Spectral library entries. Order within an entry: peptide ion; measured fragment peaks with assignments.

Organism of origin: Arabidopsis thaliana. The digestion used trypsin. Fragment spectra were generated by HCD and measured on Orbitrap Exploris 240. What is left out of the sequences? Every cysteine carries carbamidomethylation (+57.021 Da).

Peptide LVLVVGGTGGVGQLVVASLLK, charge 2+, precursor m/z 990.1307
    110.072=781
    120.081=5664
    120.091=551
    127.088=519
    129.103=776 y1-H2O
    130.065=545
    136.076=6333
    147.114=853 y1
    155.082=705
    159.077=685
    159.092=1509
    169.134=753
    171.114=480
    175.120=1378
    183.115=418
    185.093=581
    185.130=609
    185.165=2006 a2
    187.071=570
    197.130=671
    201.125=703
    213.161=4473 b2
    215.140=417
    217.135=779
    226.598=1859
    227.103=414
    240.136=445
    242.152=440
    245.129=589
    249.162=870
    254.150=399
    261.161=592
    270.111=2578
    271.071=427
    277.120=415
    277.159=503
    288.122=1085
    305.185=855
    309.157=629
    311.174=507
    312.229=1087
    325.191=560
    326.174=652
    326.244=3091 b3
    332.164=780
    360.690=949
    372.187=439
    393.225=453
    397.317=694 a4
    404.251=623
    405.172=589
    416.249=461
    425.312=1752 b4
    433.181=468
    494.269=856
    507.215=612
    518.228=471
    531.355=440 y5
    623.321=539
    630.423=427 y6
    634.284=619
    647.334=509
    680.273=430
    699.404=415
    720.369=10000
    728.409=573
    729.497=413 y7
    746.416=403
    795.299=973
    835.401=2156
    851.410=891
    879.419=451
    896.380=404
    906.434=1763
    925.512=448
    938.443=738
    954.443=403
    973.441=396
    981.508=486
    993.465=3130
    1015.905=677
    1027.647=1234 y10
    1065.498=651
    1104.526=1738
    1106.571=532
    1122.519=1092
    1161.617=572
    1163.579=2510
    1223.586=439
    1234.621=781
    1240.763=1144 y13
    1285.579=1191
    1335.657=764
    1395.766=510
    1399.841=680
    1450.680=705
    1455.866=2170 y16
    1482.786=529
    1516.827=446
    1554.934=1614 y17
Conf.: 90%

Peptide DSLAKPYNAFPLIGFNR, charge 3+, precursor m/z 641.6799
    110.071=600
    115.087=193
    120.073=189
    120.081=10000 immonium F
    129.066=320
    129.103=1508
    130.066=224
    130.087=241
    136.076=992 immonium Y
    143.118=448 internal IG-CO
    147.113=538
    159.077=180
    159.092=275
    171.113=412 internal IG
    175.072=337 a2
    175.119=753 y1
    183.115=216 internal SL-H2O
    183.150=1659 internal PL-CO
    185.093=249
    187.072=166
    197.129=163
    199.182=166
    200.105=237
    200.140=446 internal AK
    201.124=437 internal SL
    203.067=316 b2
    211.145=1190 internal PL
    213.087=592
    226.571=189
    226.601=403
    229.118=652
    231.115=184
    233.131=168
    240.136=163
    242.152=416
    249.160=190
    257.162=190
    258.147=314 b5 2+
    275.173=288
    276.136=478
    286.141=249
    298.142=497 b3-H2O
    316.151=371 b3
    326.172=240
    328.116=338
    357.178=706
    387.190=466 b4
    408.742=1029 y7 2+
    413.203=164
    422.238=414
    436.229=225 y3
    441.197=684
    445.227=286 b8 2+
    446.203=442 internal PYNA
    480.745=275 b9 2+
    493.253=1731 y4
    529.266=212
    550.299=943
    556.225=200
    557.275=244
    569.263=246
    574.301=688
    593.276=238 internal PYNAF
    606.339=1940 y5
    645.338=284
    671.320=192
    682.339=243
    687.381=228
    697.369=1278
    719.424=1142 y6
    721.370=210
    722.382=264
    727.435=251
    755.324=206
    758.417=167
    762.343=201
    769.422=195
    775.394=310 b7
    778.325=182
    779.348=171
    797.377=598
    798.407=158
    799.437=184
    808.406=299
    809.399=157
    816.477=6147 y7
    826.414=1074
    868.411=314
    885.438=229
    886.428=200
    889.447=726 b8
    925.477=594
    926.493=479
    943.456=252 b9-NH3
    960.481=1467 b9
    963.552=226 y8
    996.476=460
    1036.511=186
    1090.513=158 b10-NH3
    1107.546=439 b10
Conf.: 99%

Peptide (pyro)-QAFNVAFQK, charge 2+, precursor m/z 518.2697
    110.072=176
    120.072=163
    120.081=10000 immonium F
    129.066=196
    129.103=1281 y1-H2O
    130.066=192
    130.087=1013 y1-NH3
    136.076=1096
    141.102=173
    143.118=149 internal VA-CO
    147.113=1614 y1
    149.045=991
    155.082=762 a2
    157.134=131
    159.092=296
    165.103=313
    169.098=116
    170.061=121
    171.113=137 internal VA
    171.149=194
    173.130=206
    175.119=438
    177.103=245
    183.077=370 b2
    183.114=197
    183.150=246
    185.129=157
    186.124=566 internal NV-CO
    191.119=367 internal AF-CO
    200.140=773
    201.123=200
    205.099=245
    213.088=115
    214.120=265 internal NV
    217.100=445
    219.114=310 internal AF
    219.150=148
    221.085=202
    223.109=187
    226.590=583
    228.136=128
    234.125=122 internal FN-CO
    239.152=210
    240.135=334
    244.167=152
    245.164=117
    249.124=283
    257.162=775 y2-H2O
    258.146=1168 y2-NH3
    259.110=198
    262.120=1676 internal FN
    270.112=168
    275.173=799 y2
    276.136=603 internal FQ
    276.171=133
    281.052=1558
    285.158=188 internal NVA
    288.205=170
    299.062=994
    302.151=273 a3
    309.639=160
    316.168=523
    326.968=226
    330.147=603 b3
    341.021=199
    344.980=434
    347.171=189 internal AFQ
    361.187=152 internal FNV
    387.203=471
    399.166=970
    415.037=612
    415.199=135
    416.195=350 a4
    422.240=1277 y3
    444.188=693 b4
    476.250=274 y4-NH3
    493.278=2455 y4
    498.237=519
    499.232=122
    503.262=147
    509.749=121 precursor-NH3 2+
    515.259=174 a5
    526.228=138 b5-NH3
    543.255=1153 b5
    569.276=125
    592.346=995 y5
    593.357=200
    618.275=197
    619.360=688
    646.320=124
    672.337=158
    689.361=585 y6-NH3
    706.391=807 y6
    757.375=124
    802.394=148
    807.482=336
    822.432=118
    832.472=128
    836.435=125 y7-NH3
    915.529=128
Conf.: 99%

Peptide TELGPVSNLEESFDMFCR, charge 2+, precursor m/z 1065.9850
    110.072=1230
    115.087=742
    120.081=3792 immonium F
    121.274=468
    127.087=1821 internal GP-CO
    129.066=486
    129.103=1711
    130.066=634
    130.087=1088
    136.076=10000
    147.113=1116
    150.435=539
    155.082=2766 internal GP
    159.091=1459
    169.134=5527 internal PV-CO
    171.114=1135 internal LG
    173.094=1656
    175.119=2971 y1
    178.054=584
    183.150=702
    185.093=1238
    197.130=2146 internal PV
    199.108=815
    199.181=653
    203.102=2546 a2
    204.135=1427
    213.086=936 b2-H2O
    215.140=1111
    217.083=1608 internal ES
    225.125=657
    226.120=848
    226.156=1520
    226.574=1220
    226.604=2078
    227.102=811
    228.135=733 internal NL
    231.098=7358 b2
    244.094=676
    254.152=1744 internal GPV
    266.148=541 internal PVS-H2O
    268.165=787 internal LGP
    284.163=972 internal PVS
    285.350=512
    301.189=1851
    326.172=732 b3-H2O
    335.150=1410 y2
    339.241=1616
    344.183=809 b3
    367.237=717 internal LGPV
    383.194=724 b4-H2O
    390.164=861
    401.206=1076 b4
    420.189=682
    437.240=583
    482.217=1472 y3
    511.290=797 internal PVSNL
    533.273=773
    551.285=1644
    568.311=1124
    569.334=1180
    579.319=1091 b6-H2O
    600.295=677
    613.259=3855 y4
    618.362=1611
    666.362=738
    685.315=677
    720.367=928
    728.296=1858 y5
    781.379=795 b8-NH3
    857.388=722
    857.887=907
    865.885=2086 y14 2+
    866.382=2510 y14 2+ M+1
    868.465=901
    875.359=1779 y6
    894.397=872 y15 2+
    894.897=1638 y15 2+ M+1
    895.386=914
    911.479=763 b9
    951.446=775
    962.391=4006 y7
    964.379=925
    984.524=679
    992.516=800
    1004.492=809
    1026.515=848
    1091.434=4321 y8
    1220.475=7163 y9
    1333.566=3206 y10
    1360.625=958
    1447.619=3972 y11
    1534.632=6587 y12
    1633.749=1232
    1634.722=858
    1730.747=1584 y14
    1787.773=1674 y15
Conf.: 99%